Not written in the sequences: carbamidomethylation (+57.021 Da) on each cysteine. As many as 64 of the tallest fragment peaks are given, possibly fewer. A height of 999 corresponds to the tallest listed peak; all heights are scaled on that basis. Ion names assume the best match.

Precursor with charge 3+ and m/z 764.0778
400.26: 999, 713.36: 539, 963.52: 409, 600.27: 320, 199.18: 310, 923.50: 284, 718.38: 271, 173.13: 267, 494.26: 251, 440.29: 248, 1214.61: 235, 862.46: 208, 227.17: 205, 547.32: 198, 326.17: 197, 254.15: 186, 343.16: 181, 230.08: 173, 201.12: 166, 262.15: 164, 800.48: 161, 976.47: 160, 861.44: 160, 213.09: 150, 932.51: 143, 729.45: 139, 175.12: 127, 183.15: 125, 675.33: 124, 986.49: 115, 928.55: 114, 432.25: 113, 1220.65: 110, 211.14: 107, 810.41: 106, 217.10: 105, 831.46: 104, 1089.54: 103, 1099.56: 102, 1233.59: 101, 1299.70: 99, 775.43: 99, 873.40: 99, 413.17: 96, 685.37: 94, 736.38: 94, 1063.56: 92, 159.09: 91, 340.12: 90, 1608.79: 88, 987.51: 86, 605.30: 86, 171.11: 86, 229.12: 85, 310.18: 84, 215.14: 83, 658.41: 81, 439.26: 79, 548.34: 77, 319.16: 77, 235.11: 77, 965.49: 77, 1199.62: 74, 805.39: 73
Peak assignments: 400.26 = y4+ | 547.32 = y5+ +F | 775.43 = y7+ +DL | 862.46 = y8+ +S | 963.52 = y9+ +T | 1220.65 = y12+ +SGI | 600.27 = b5+ | 713.36 = b6+ +I | 810.41 = b7+ +P | 923.50 = b8+ +L | 1214.61 = b11+ +FSG | 1063.56 = b20-H2O++ | 685.37 = a6+ | 254.15 = internal PGV | 326.17 = internal DIP | 340.12 = internal SHD
Best match: FLSHDIPLFSGITSDLFPGVK (prob. 0.98)
Bonds covered: 11 of 20; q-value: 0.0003; Order taken from the database: F1-D5, S10-G11, D15-L16, P18-K21

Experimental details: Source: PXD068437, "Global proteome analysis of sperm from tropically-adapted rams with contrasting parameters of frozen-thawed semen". Sample source (organism): Ovis aries. The proteins were cleaved with trypsin. The measurements were made on Q Exactive Plus.